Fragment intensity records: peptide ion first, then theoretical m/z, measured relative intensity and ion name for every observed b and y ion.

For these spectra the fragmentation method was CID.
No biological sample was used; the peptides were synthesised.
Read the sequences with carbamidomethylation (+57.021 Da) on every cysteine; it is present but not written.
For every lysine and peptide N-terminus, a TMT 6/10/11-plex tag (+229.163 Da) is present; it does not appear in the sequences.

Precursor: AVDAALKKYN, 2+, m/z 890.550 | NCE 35
[301.207, 120] (b1)
[400.276, 130] (b2)
[515.303, 989] (b3)
[562.366, 40] (y5^2)
[564.363, 50] (b7^2)
[586.340, 170] (b4)
[597.884, 30] (y6^2)
[633.403, 919] (y7^2)
[653.382, 150] (y3)
[657.377, 240] (b5)
[690.916, 90] (y8^2)
[740.450, 90] (y9^2)
[742.992, 999] (b8^2)
[770.461, 190] (b6)
[824.524, 919] (b9^2)
[1010.640, 210] (y4)
[1123.724, 140] (y5)
[1127.719, 230] (b7)
[1194.761, 130] (y6)
[1265.798, 589] (y7)
[1380.825, 120] (y8)
[1479.894, 80] (y9)

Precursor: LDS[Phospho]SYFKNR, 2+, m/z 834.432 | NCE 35
[289.162, 30] (y2)
[343.254, 250] (b1)
[458.281, 999] (b2)
[522.295, 20] (y6^2)
[605.795, 90] (y7^2)
[646.420, 340] (y3)
[663.308, 60] (y8^2)
[690.354, 60] (b7^2)
[712.312, 60] (b4)
[747.376, 120] (b8^2)
[793.488, 180] (y4)
[875.375, 30] (b5)
[956.552, 100] (y5)
[1022.443, 30] (b6)
[1043.583, 270] (y6)
[1210.582, 500] (y7)
[1325.609, 30] (y8)
[1379.701, 20] (b7)
[1493.744, 50] (b8)

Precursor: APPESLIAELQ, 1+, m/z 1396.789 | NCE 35
[624.355, 60] (b4)
[711.387, 60] (b5)
[824.472, 180] (b6)
[937.556, 340] (b7)
[999.536, 20] (y9)
[1008.593, 280] (b8)
[1096.589, 999] (y10)
[1137.635, 769] (b9)
[1250.719, 889] (b10)

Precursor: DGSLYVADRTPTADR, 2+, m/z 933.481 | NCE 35
[345.197, 50] (b1)
[408.720, 20] (y7^2)
[489.251, 20] (b3)
[559.283, 20] (y5)
[602.335, 20] (b4)
[603.819, 10] (b9^2)
[660.331, 40] (y6)
[761.386, 999] (y14^2)
[765.398, 30] (b5)
[788.912, 10] (b13^2)
[816.432, 80] (y7)
[846.426, 440] (b14^2)
[864.466, 50] (b6)
[1050.531, 360] (b8)
[1206.632, 20] (b9)
[1307.679, 10] (b10)
[1521.766, 10] (y14)
[1691.844, 190] (b14)

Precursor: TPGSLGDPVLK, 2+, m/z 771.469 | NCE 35
[331.218, 120] (b1)
[376.276, 70] (y1)
[489.360, 60] (y2)
[572.324, 20] (b4)
[606.363, 140] (y10^2)
[685.408, 20] (b5)
[685.481, 999] (y4)
[742.430, 20] (b6)
[800.508, 10] (y5)
[857.457, 20] (b7)
[857.529, 739] (y6)
[970.613, 10] (y7)
[1053.578, 30] (b9)
[1057.646, 10] (y8)
[1166.662, 40] (b10)
[1211.720, 220] (y10)

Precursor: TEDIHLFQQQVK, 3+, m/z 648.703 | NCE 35
[331.218, 10] (b1)
[366.234, 10] (y4^2)
[376.276, 579] (y1)
[413.219, 939] (b5^2)
[430.264, 30] (y5^2)
[460.260, 20] (b2)
[469.761, 699] (b6^2)
[475.344, 519] (y2)
[503.798, 50] (y6^2)
[543.295, 340] (b7^2)
[560.340, 90] (y7^2)
[575.287, 999] (b3)
[603.403, 490] (y3)
[607.324, 490] (b8^2)
[628.869, 70] (y8^2)
[671.354, 290] (b9^2)
[685.411, 649] (y9^2)
[688.371, 340] (b4)
[731.461, 410] (y4)
[735.383, 440] (b10^2)
[742.925, 10] (y10^2)
[784.917, 300] (b11^2)
[807.446, 20] (y11^2)
[825.430, 320] (b5)
[859.520, 320] (y5)
[938.514, 150] (b6)
[1006.588, 270] (y6)
[1085.583, 100] (b7)
[1119.672, 80] (y7)
[1213.641, 30] (b8)

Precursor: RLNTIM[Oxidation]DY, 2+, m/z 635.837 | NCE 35
[297.108, 20] (y2)
[357.727, 10] (b4^2)
[386.271, 20] (b1)
[414.269, 40] (b5^2)
[444.144, 30] (y3)
[487.786, 110] (b6^2)
[499.355, 20] (b2)
[545.300, 999] (b7^2)
[557.228, 10] (y4)
[613.398, 40] (b3)
[827.530, 40] (b5)
[974.565, 10] (b6)

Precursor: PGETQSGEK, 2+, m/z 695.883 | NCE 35
[327.223, 20] (b1)
[376.276, 659] (y1)
[384.244, 120] (b2)
[439.743, 20] (y6^2)
[504.264, 50] (y7^2)
[505.318, 200] (y2)
[513.287, 819] (b3)
[532.775, 20] (y8^2)
[562.340, 330] (y3)
[614.335, 290] (b4)
[649.372, 490] (y4)
[742.393, 300] (b5)
[777.430, 200] (y5)
[829.425, 190] (b6)
[878.478, 999] (y6)
[886.447, 130] (b7)
[1007.521, 100] (y7)
[1015.489, 579] (b8)
[1064.542, 190] (y8)

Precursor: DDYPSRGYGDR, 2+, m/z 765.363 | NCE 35
[345.197, 322] (b1)
[460.224, 999] (b2)
[482.240, 16] (b6^2)
[535.754, 725] (y9^2)
[567.252, 97] (y5)
[593.268, 660] (y10^2)
[623.287, 81] (b3)
[678.307, 790] (b10^2)
[720.340, 32] (b4)
[723.353, 16] (y6)
[907.438, 32] (y8)
[963.473, 64] (b6)
[1070.501, 338] (y9)
[1185.528, 129] (y10)
[1355.607, 758] (b10)

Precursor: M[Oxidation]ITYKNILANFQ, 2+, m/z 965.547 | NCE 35
[294.145, 33] (y2)
[377.206, 65] (b1)
[408.188, 22] (y3)
[479.225, 22] (y4)
[490.290, 43] (b2)
[591.337, 43] (b3)
[592.309, 54] (y5)
[613.354, 130] (b6^2)
[669.896, 337] (b7^2)
[670.382, 22] (y9^2)
[705.393, 22] (y6)
[720.906, 22] (y10^2)
[726.438, 727] (b8^2)
[754.401, 54] (b4)
[761.957, 662] (b9^2)
[818.978, 771] (b10^2)
[819.436, 619] (y7)
[892.513, 999] (b11^2)
[1111.659, 76] (b5)
[1176.694, 119] (y8)
[1225.702, 43] (b6)
[1338.786, 141] (b7)
[1339.757, 141] (y9)
[1440.805, 109] (y10)
[1451.870, 98] (b8)
[1522.907, 65] (b9)
[1553.889, 76] (y11)
[1636.950, 33] (b10)
[1784.018, 11] (b11)